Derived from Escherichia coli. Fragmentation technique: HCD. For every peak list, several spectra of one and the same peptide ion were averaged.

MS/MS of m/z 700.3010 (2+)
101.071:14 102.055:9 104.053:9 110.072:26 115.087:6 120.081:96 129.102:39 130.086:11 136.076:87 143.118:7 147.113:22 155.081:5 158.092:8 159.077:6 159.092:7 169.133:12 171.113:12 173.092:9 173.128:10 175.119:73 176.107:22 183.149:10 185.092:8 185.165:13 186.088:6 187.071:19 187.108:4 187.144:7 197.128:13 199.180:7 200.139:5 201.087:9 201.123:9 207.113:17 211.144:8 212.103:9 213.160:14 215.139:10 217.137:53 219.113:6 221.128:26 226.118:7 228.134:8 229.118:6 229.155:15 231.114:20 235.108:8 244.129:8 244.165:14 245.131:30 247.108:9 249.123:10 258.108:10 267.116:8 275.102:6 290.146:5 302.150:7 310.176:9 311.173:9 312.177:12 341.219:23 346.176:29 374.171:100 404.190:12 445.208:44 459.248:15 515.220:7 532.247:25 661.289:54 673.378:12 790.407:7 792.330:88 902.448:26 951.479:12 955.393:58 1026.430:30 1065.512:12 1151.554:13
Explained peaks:
mz,ion
175.12,y1
290.15,y2
404.19,y3
532.25,y4
661.29,y5
792.33,y6
955.39,y7
1026.43,y8
275.10,b2
374.17,b3
445.21,b4
158.09,y1-NH3
515.22,y4-NH3
247.11,a2
346.18,a3
143.12,int VA-CO
171.11,int VA
207.11,int AY-CO
235.11,int AY
258.11,int EQ
101.07,Imm-Q
102.06,Imm-E
104.05,Imm-M
136.08,Imm-Y
Putative IDs:
- Q[-17.0265]YVAYMEQNDR, 0.99
PTMs: cyclisation to pyroglutamate on Q1; Protein: Methyl-accepting chemotaxis protein I (tsr, P02942); Protein positions: 166-176; Organism: Escherichia coli